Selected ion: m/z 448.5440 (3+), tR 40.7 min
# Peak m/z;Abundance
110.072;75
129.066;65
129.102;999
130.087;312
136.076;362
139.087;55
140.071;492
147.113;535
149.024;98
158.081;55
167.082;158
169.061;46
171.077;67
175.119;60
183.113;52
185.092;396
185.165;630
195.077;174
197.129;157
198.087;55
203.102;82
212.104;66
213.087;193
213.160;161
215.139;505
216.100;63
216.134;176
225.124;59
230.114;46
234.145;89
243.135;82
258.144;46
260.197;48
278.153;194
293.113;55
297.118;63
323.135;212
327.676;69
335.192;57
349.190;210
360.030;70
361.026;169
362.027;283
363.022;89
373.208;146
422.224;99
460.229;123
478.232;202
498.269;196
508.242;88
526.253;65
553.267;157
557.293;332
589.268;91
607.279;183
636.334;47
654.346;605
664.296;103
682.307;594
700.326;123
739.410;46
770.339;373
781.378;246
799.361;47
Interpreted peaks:
ion	m/z
y1	147.113
y2	278.153
y3	349.190
y4	478.232
y5	607.279
y6	770.339
y1-H2O	129.102
y1-NH3	130.087
y5-H2O	589.268
b2-H2O	213.087
a2	203.102
internal SKYE	508.242
imm(Y)	136.076
Peptide call: ETQSKYEEAMK
Confidence: 0.99
Elemental formula: C56H90N14O22S; Calculated monoisotopic mass: 1342.6075 Da; Error: +2.0 ppm; Matched intensity: 32%; Protein's organism: Homo sapiens; Precursor neutral mass: 1342.610 Da

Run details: Organism(s): Homo sapiens. The sample: strain: HEK293T; material: cells; method: Q Exactive, data-dependent MS/MS. The protease here was trypsin. Fragmented by HCD.